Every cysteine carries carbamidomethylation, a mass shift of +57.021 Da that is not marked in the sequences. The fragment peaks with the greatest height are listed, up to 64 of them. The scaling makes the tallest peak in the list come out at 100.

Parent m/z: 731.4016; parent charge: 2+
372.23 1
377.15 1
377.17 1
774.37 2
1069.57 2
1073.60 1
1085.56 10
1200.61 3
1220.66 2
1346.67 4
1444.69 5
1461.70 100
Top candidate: LQFWTK[Lactyl]TLPQK (outside chance)
Observed mass: 1460.789 Da
Assignments:
| m/z | ion |
|---|---|
| 372.23 | y3 |
| 1073.60 | y8 |
| 1220.66 | y9 |

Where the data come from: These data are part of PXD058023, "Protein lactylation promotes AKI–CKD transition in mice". Source organism: Mus musculus. The sample: material: kidney. Cleavage enzyme: trypsin. Spectra from timsTOF Pro. Fragments with a clear isotope pattern were recalculated as singly charged ions.